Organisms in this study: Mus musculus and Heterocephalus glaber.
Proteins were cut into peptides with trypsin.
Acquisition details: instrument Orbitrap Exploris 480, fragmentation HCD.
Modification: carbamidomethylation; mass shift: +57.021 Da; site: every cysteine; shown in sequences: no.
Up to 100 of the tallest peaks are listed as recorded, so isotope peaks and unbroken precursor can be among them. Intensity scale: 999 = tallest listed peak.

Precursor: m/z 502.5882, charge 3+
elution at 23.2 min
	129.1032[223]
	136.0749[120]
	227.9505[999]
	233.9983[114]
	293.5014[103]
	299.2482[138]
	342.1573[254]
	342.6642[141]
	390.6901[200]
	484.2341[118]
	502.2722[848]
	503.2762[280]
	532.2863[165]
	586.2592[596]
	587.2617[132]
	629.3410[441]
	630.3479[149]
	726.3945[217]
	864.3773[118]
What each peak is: 532.2863 -> y4, 629.3410 -> y5, 726.3945 -> y6, 586.2592 -> b6, 342.1573 -> b7^2, 390.6901 -> b8^2, 136.0749 -> Imm-Y, 587.2617 -> b6 iso1, 630.3479 -> y5 iso1
Assignment: N(+0.98)GARDAPPPPPPYR (confidence 80%)